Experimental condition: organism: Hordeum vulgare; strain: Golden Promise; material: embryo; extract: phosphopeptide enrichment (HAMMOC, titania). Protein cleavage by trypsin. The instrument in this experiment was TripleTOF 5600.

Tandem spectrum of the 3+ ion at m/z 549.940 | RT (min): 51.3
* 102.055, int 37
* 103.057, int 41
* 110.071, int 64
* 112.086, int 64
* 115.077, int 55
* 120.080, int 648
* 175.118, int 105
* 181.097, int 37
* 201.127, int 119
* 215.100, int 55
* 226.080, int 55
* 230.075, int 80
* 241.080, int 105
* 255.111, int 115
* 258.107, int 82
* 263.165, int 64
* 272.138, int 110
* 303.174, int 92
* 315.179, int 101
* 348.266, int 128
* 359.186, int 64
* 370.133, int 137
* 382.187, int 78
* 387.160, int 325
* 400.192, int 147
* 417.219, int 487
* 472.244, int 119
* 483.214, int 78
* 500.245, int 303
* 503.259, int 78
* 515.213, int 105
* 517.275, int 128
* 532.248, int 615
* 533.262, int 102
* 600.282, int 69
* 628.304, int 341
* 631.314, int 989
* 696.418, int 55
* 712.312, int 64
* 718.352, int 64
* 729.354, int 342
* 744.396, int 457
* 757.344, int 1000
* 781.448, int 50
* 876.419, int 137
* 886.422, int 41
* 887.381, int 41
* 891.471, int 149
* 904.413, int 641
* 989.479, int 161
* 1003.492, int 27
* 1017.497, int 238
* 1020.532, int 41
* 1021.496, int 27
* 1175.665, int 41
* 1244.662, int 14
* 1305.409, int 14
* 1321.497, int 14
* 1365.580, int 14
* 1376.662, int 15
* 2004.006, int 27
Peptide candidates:
1) DRDIQEFLVDNQR (confidence 99%)
Modifications: none | Elemental formula: C69H110N22O25 | Theoretical neutral mass: 1646.8012 Da | Share of listed intensity explained: 80% | Cleavages seen: 11 of 12 | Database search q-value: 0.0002 | Order not shown by the fragments: D1-R2
Peaks accounted for:
* 102.055, int 37 <immonium E>
* 103.057, int 41 <unassigned>
* 110.071, int 64 <unassigned>
* 112.086, int 64 <immonium R-NH3>
* 115.077, int 55 <unassigned>
* 120.080, int 648 <immonium F>
* 175.118, int 105 <y1>
* 181.097, int 37 <unassigned>
* 201.127, int 119 <unassigned>
* 215.100, int 55 <internal-VD>
* 226.080, int 55 <unassigned>
* 230.075, int 80 <internal-DN>
* 241.080, int 105 <unassigned>
* 255.111, int 115 <b2-NH3>
* 258.107, int 82 <internal-QE>
* 263.165, int 64 <unassigned>
* 272.138, int 110 <b2>
* 303.174, int 92 <y2>
* 315.179, int 101 <unassigned>
* 348.266, int 128 <unassigned>
* 359.186, int 64 <unassigned>
* 370.133, int 137 <b3-NH3>
* 382.187, int 78 <unassigned>
* 387.160, int 325 <b3>
* 400.192, int 147 <y3-NH3>
* 417.219, int 487 <y3>
* 472.244, int 119 <unassigned>
* 483.214, int 78 <b4-NH3>
* 500.245, int 303 <b4>
* 503.259, int 78 <unassigned>
* 515.213, int 105 <y4-NH3>
* 517.275, int 128 <unassigned>
* 532.248, int 615 <y4>
* 533.262, int 102 <unassigned>
* 600.282, int 69 <unassigned>
* 628.304, int 341 <b5>
* 631.314, int 989 <y5>
* 696.418, int 55 <unassigned>
* 712.312, int 64 <unassigned>
* 718.352, int 64 <unassigned>
* 729.354, int 342 <a6>
* 744.396, int 457 <y6>
* 757.344, int 1000 <b6>
* 781.448, int 50 <unassigned>
* 876.419, int 137 <a7>
* 886.422, int 41 <unassigned>
* 887.381, int 41 <b7-NH3>
* 891.471, int 149 <y7>
* 904.413, int 641 <b7>
* 989.479, int 161 <unassigned>
* 1003.492, int 27 <y8-NH3>
* 1017.497, int 238 <b8>
* 1020.532, int 41 <unassigned>
* 1021.496, int 27 <unassigned>
* 1175.665, int 41 <unassigned>
* 1244.662, int 14 <unassigned>
* 1305.409, int 14 <unassigned>
* 1321.497, int 14 <unassigned>
* 1365.580, int 14 <unassigned>
* 1376.662, int 15 <y11>
* 2004.006, int 27 <unassigned>